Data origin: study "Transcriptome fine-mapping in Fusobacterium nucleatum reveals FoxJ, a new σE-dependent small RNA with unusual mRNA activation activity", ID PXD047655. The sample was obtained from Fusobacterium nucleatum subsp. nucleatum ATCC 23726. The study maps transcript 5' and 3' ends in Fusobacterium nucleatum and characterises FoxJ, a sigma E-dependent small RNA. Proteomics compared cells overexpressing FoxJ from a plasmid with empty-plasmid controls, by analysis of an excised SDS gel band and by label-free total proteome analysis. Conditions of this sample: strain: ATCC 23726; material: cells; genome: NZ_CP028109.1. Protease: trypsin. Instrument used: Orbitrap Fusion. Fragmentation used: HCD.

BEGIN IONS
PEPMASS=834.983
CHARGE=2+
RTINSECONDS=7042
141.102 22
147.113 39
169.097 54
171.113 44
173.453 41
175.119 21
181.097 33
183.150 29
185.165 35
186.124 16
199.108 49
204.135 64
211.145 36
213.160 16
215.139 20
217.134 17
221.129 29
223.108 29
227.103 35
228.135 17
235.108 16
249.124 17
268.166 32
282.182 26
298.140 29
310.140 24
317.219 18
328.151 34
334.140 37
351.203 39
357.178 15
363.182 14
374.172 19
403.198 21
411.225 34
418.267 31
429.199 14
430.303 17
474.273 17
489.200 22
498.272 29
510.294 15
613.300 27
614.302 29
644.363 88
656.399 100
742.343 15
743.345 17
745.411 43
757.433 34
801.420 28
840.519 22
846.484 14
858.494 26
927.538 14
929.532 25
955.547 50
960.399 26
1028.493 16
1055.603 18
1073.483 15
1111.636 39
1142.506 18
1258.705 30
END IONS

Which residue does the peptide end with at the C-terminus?
It is lysine (K).

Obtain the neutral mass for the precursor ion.
1667.951 Da, found by subtracting 1.00728 from the m/z and multiplying the difference by 2.

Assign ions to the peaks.
656.399 -> y6, 955.547 -> y9, 147.113 -> y1, 1111.636 -> y11, 185.165 -> a2, 1258.705 -> y12, 840.519 -> y8, 430.303 -> y4, 213.160 -> b2

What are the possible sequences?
{"VLPTFGVDALPEALVK": 0.99}

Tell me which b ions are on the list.
b2.

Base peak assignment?
The peak at m/z 656.399 is assigned to y6, which represents the last 6 residues (PEALVK), charge 1+.